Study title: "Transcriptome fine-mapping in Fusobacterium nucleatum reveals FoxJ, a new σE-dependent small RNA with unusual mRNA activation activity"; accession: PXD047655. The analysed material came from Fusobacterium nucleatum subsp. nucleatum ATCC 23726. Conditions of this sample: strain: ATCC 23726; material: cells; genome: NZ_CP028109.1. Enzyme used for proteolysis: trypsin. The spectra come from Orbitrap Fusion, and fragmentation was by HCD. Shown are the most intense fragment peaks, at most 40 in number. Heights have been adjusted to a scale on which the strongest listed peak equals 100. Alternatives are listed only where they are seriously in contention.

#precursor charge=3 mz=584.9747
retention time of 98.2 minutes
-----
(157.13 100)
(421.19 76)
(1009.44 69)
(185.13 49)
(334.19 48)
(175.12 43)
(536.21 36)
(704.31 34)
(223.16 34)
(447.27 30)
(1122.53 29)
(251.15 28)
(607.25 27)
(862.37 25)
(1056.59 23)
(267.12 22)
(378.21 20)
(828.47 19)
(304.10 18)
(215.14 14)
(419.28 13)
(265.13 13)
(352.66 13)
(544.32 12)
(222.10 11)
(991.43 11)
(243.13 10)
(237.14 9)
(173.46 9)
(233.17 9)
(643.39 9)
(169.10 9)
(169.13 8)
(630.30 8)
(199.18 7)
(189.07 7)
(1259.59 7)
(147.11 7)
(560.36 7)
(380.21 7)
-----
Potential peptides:
#1 AIIPVHIFGTPAN[+0.9840]MDR (99%)
Mods: deamidation on N13
Theoretical neutral mass: 1751.9029 Da
Precursor mass error: -0.3 ppm
Backbone bonds with an ion: 10 of 15
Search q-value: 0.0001
Stretches of unproven order: A1-I2, I3-V5, G9-T10, M14-D15
Fragment matches: {"a2": 157.13, "y3": 421.19, "y9": 1009.44, "b2": 185.13, "int. PVH": 334.19, "y1": 175.12, "y4": 536.21, "y6": 704.31, "int. HI-CO": 223.16, "int. IPVH": 447.27, "y10": 1122.53, "int. HI": 251.15, "y5": 607.25, "y8": 862.37, "y6^2": 352.66, "y9-H2O": 991.43, "int. VH": 237.14, "int. PA": 169.10, "y11^2": 630.30, "y11": 1259.59}